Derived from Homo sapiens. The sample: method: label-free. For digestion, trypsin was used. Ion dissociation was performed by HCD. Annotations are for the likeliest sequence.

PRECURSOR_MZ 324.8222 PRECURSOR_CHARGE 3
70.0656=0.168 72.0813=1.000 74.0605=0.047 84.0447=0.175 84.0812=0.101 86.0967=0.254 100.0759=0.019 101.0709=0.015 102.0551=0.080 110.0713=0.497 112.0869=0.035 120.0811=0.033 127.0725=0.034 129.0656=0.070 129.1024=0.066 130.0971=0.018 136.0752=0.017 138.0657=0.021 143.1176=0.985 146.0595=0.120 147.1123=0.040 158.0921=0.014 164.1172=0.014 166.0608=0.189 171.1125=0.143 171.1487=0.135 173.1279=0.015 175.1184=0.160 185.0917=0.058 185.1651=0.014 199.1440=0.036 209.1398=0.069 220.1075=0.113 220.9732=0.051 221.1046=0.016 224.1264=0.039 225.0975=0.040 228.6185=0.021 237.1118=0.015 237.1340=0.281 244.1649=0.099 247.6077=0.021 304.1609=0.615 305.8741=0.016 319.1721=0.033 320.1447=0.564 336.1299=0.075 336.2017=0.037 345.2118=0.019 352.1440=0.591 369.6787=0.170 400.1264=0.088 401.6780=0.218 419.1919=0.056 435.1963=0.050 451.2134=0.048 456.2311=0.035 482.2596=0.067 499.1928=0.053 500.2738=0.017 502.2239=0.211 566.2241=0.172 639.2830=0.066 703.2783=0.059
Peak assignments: 72.0813 = imm. V; 143.1176 = a2+; 304.1609 = y2+; 352.1440 = y5++; 320.1447 = y5-CH4SO++; 110.0713 = imm. H; 237.1340 = internal VH; 401.6780 = y6++; 502.2239 = y4-CH4SO+; 84.0447 = imm. E-H2O; 566.2241 = y4+; 369.6787 = y6-CH4SO++; 175.1184 = y1+; 171.1125 = b2+; 171.1487 = internal VV-CO; 400.1264 = internal HM[Oxidation]D; 102.0551 = imm. E; 209.1398 = internal VH-CO; 639.2830 = y5-CH4SO+; 703.2783 = y5+; 419.1919 = y3+; 499.1928 = internal VHM[Oxidation]D; 451.2134 = y7++; 336.2017 = internal VVH; 199.1440 = internal VV; 112.0869 = imm. R-NH3; 158.0921 = y1-NH3+
Putative peptide: AVVHM[Oxidation]DER
Probability correct: 0.99
Molecular formula: C39H65N13O14S
Mass error: -4.8 ppm
Backbone bonds with an ion: 7 of 7
Protein's organism: Homo sapiens
Residues whose order the peaks leave open: none